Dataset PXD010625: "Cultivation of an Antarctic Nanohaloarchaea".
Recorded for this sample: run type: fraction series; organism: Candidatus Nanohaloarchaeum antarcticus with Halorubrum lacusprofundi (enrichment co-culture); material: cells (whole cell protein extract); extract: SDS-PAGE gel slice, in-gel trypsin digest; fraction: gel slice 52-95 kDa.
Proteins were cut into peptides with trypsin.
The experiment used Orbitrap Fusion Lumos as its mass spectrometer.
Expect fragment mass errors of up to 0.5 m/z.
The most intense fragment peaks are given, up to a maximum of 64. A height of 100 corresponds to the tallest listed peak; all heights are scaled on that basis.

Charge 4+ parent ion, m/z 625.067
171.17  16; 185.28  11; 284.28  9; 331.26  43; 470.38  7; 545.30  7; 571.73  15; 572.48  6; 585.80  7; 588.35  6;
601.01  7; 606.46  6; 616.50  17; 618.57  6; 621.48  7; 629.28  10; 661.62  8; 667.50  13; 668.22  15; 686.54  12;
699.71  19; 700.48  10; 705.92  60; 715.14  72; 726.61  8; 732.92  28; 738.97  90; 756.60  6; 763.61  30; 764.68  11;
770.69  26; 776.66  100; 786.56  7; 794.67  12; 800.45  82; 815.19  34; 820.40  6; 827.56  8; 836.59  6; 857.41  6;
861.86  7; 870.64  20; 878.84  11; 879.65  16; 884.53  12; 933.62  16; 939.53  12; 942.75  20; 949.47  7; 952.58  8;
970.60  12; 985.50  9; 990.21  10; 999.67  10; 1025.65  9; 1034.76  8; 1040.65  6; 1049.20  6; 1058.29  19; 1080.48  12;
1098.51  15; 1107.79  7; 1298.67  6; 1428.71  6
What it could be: {"VAIVDDKQTVGGNC(cam)THWATIPSK": "high"}
Monoisotopic mass: 2496.2431 Da; Share of listed intensity explained: 59%; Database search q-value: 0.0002
Peak assignments: y3 331.26, y5 545.30, y6 616.50, y8 939.53, y9 1040.65, y10 2+ 601.01, y12 2+ 686.54, y13 1428.71, y13 2+ 715.14, y15 2+ 815.19, y16 2+ 878.84, y17 3+ 629.28, y18 3+ 667.50, y19 2+ 1058.29, y19 3+ 705.92, y20 2+ 1107.79, y20 3+ 738.97, y21 3+ 776.66, y22 3+ 800.45, b2 171.17, b3 284.28, b9 970.60, y19-H2O 2+ 1049.20, b9-H2O 952.58